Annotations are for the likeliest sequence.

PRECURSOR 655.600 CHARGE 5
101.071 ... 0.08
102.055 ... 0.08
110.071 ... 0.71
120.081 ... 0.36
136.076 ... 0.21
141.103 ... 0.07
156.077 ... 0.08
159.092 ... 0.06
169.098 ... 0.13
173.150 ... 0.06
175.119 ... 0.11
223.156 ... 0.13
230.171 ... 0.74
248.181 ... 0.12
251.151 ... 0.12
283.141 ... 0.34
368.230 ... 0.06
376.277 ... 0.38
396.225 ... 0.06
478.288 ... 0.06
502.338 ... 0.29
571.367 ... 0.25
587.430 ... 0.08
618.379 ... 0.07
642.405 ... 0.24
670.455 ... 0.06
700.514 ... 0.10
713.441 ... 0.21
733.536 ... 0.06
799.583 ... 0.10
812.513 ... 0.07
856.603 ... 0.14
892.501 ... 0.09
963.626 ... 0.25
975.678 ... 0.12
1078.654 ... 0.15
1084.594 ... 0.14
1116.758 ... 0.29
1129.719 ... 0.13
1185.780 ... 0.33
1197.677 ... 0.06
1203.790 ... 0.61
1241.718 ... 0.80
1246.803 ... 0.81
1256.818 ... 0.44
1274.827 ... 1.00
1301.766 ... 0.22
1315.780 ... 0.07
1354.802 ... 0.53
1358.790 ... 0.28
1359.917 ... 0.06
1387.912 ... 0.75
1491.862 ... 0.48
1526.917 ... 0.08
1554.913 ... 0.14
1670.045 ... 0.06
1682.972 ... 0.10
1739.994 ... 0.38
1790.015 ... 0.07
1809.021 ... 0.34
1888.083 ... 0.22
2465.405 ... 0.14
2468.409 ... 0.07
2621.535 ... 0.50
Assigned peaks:
102.06 imm E
110.07 imm H
120.08 imm F
136.08 imm Y
141.10 internal PA-CO
169.10 internal PA
223.16 internal IH-CO
230.17 whole tag
251.15 internal IH
283.14 internal PAN
376.28 y1
396.23 internal IPAN
502.34 b5 2+
587.43 b1
700.51 b2
733.54 y2
799.58 b3
856.60 b4
963.63 y4
1078.65 y5
1116.76 b6
1185.78 b7-H2O
1203.79 b7
1241.72 y6
1256.82 b8-H2O
1274.83 b8
1354.80 y7
1359.92 a9
1387.91 b9
1491.86 y8
1670.05 b12
1790.02 y11
Call: (tmt)-K(tmt)LVGFISAIPANIHIYDTEK(tmt)K(tmt) 0.99
Formula: C142[13C]16H257N31[15N]4O38 | Theoretical neutral mass: 3272.9672 Da | Cleavages seen: 18 of 20 | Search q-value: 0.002 | From protein: Glycylpeptide N-tetradecanoyltransferase 1 (NMT1, P30419) | Observed mass: 3272.964 Da | Residues whose order the peaks leave open: A11-N12, T18-E19

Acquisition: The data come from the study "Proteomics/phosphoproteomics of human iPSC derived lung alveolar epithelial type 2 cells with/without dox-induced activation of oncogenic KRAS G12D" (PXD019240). The sample was obtained from Homo sapiens. Experimental condition: strain: iPSC line with NKX2-1 GFP and SFTPC tdTomato reporters; material: iPSC-derived alveolar epithelial type 2 cells; genotype: doxycycline-inducible KRAS G12D in AAVS1; extract: whole proteome; tmt mix: doxycycline vs vehicle. The proteins were cleaved with trypsin. Instrument = Q Exactive HF-X. Multiply charged fragments may be listed at their singly charged m/z, since the data were charge-deconvoluted.